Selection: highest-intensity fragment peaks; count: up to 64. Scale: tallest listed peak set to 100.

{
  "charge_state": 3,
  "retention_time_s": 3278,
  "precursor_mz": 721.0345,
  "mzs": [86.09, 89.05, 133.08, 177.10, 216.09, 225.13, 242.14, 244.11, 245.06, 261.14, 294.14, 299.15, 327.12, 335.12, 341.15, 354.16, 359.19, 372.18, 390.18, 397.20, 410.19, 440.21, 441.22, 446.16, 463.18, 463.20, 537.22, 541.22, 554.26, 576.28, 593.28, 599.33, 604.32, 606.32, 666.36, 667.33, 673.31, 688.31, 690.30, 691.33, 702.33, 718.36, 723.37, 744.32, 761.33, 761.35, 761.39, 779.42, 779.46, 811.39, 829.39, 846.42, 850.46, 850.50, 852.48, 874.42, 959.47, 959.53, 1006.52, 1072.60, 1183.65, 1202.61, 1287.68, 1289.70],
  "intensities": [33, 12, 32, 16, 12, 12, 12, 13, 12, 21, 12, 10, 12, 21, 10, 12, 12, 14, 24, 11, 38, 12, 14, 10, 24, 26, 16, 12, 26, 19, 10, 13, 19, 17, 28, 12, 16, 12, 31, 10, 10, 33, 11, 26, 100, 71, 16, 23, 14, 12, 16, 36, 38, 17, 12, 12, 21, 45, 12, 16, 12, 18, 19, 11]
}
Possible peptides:
1. [Carbamidomethyl]-YNQINAISQLLQNTLENK	moderate
Observed mass: 2160.082 Da
Identified fragments: y5 (604.32); y6 (718.36); y7 (846.42); y8 (959.53); y9 (1072.60); y11 (1287.68); b3 (463.20); b4 (576.28); b5 (690.30); b6 (761.35); b7 (874.42); b10 (1202.61); y3-18 (372.18); y7-17 (829.39); y10-17 (1183.65); b3-17 (446.16); b5-17 (673.31); b6-17 (744.32); imm L/I (86.09)

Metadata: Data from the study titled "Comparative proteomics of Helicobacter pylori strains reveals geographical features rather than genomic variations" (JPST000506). Experimental condition: organism: Helicobacter pylori. Protease for the digest: trypsin.